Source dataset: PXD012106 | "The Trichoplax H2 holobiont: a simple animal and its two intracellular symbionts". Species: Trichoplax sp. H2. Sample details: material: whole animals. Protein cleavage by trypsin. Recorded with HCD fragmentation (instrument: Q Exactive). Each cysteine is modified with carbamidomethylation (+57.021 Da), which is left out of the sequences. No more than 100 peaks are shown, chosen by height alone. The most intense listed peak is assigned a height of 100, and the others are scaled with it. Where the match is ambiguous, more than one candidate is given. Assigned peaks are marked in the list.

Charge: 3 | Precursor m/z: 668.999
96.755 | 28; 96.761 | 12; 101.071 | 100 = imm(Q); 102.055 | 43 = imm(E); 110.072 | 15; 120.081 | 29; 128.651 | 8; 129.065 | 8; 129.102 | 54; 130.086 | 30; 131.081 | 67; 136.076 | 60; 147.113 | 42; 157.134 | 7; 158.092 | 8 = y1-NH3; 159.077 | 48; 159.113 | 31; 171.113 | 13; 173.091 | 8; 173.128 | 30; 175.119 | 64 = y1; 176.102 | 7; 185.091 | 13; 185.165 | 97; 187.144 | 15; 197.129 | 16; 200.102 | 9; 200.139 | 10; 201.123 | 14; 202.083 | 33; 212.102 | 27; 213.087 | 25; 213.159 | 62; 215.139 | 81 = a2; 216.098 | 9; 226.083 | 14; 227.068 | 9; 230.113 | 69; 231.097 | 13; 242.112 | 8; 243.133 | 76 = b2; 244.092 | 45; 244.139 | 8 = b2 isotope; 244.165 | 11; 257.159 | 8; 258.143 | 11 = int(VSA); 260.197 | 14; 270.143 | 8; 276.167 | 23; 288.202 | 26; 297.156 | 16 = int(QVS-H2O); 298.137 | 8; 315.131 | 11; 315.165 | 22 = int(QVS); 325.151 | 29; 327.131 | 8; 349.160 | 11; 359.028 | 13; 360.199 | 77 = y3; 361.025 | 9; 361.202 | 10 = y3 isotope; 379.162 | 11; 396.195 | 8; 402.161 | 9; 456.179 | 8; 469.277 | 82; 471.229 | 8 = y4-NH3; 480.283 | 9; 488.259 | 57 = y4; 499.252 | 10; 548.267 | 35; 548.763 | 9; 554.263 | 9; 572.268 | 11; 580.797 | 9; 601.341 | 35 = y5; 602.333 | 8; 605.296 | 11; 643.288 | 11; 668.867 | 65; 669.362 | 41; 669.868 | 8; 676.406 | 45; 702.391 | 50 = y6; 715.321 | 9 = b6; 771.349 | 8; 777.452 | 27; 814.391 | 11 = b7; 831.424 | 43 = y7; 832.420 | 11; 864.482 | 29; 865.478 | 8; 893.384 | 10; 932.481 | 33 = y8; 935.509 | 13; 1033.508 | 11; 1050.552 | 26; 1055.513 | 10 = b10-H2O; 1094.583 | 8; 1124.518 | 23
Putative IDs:
1. IEENTQVSATTETLQGQR, probability 99%
PTMs: none | Monoisotopic mass: 2003.9760 Da | Share of listed intensity explained: 31% | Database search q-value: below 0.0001 | Source protein: Histone deacetylase domain-containing protein (TRIADDRAFT_64072, B3S2E2)